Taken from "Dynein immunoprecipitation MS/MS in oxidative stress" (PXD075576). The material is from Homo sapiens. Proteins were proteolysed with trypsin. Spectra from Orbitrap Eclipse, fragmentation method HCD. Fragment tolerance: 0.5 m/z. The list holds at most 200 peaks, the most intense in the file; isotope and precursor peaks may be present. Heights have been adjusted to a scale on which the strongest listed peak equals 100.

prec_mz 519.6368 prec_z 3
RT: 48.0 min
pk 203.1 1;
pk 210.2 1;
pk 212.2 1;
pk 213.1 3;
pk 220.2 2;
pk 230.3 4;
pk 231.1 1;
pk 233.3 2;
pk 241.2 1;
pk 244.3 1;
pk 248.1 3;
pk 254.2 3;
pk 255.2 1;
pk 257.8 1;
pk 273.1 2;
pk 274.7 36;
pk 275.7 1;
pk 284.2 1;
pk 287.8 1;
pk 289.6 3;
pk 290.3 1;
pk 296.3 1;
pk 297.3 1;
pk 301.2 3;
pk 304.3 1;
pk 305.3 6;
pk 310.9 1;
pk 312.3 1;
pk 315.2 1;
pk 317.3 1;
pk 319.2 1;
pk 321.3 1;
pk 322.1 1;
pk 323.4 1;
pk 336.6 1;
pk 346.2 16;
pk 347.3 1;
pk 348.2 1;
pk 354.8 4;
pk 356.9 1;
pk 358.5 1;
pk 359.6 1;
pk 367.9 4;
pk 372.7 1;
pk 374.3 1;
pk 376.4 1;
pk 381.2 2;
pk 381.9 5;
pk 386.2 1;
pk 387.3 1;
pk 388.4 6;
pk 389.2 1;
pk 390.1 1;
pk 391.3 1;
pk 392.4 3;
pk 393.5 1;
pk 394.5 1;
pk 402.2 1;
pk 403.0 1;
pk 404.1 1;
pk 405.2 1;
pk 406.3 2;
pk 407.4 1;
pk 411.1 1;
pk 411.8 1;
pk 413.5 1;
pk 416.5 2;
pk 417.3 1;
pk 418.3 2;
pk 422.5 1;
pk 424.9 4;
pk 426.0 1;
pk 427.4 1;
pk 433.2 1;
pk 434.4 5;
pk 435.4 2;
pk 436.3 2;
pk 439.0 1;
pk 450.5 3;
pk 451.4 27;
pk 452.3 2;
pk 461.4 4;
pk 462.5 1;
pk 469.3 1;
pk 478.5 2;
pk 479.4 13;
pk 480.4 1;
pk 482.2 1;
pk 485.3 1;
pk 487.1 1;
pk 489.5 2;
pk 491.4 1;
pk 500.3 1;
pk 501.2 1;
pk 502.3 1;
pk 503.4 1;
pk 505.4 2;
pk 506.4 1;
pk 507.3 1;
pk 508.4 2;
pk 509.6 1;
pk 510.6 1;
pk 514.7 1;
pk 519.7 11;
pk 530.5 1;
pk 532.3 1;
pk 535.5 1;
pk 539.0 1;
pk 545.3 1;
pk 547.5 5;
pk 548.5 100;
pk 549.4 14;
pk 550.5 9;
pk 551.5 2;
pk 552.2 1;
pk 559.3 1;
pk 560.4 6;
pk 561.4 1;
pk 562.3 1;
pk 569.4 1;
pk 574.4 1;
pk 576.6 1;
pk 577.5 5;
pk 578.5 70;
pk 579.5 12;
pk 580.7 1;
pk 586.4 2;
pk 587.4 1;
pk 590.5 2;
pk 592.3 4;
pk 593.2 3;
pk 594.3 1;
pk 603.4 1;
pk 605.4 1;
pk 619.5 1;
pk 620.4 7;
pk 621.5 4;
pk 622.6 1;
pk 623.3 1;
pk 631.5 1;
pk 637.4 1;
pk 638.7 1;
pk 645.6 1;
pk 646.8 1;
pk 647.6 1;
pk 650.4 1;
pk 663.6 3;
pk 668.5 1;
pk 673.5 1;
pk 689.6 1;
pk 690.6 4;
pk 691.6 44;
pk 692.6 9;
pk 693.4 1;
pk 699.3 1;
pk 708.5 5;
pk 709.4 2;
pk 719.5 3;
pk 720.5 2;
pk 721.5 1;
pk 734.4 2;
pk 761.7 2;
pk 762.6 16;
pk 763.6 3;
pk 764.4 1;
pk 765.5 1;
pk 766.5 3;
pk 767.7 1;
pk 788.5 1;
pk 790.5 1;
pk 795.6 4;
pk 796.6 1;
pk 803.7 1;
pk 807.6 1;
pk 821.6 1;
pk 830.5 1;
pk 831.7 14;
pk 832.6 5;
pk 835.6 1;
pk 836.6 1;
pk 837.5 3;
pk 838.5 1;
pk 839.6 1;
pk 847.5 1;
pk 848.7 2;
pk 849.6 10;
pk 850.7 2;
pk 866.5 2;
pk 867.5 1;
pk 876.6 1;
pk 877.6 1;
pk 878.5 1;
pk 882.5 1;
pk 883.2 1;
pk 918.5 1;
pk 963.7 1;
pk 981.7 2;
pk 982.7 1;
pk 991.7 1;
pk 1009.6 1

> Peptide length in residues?
The peptide is 9 residues long.

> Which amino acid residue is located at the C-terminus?
It is lysine (K).

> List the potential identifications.
1. (+304.21)-SSVLASC(+57.02)PK(+304.21), 99%

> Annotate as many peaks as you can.
274.7,y2++
346.2,b4++
381.9,b5++
392.4,b1
393.5,b1 13C
451.4,y1
452.3,y1 13C
461.4,b2-H2O
462.5,b2-H2O 13C
479.4,b2
480.4,b2 13C
505.4,b7++
548.5,y2
549.4,y2 13C
560.4,b3-H2O
561.4,b3-H2O 13C
578.5,b3
579.5,b3 13C
691.6,b4
692.6,b4 13C
708.5,y3
709.4,y3 13C
762.6,b5
763.6,b5 13C
795.6,y4
796.6,y4 13C
831.7,b6-H2O
832.6,b6-H2O 13C
849.6,b6
850.7,b6 13C

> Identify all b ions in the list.
b1, b2, b3, b4, b5, b6 and b7.

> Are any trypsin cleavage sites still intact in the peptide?
There are none.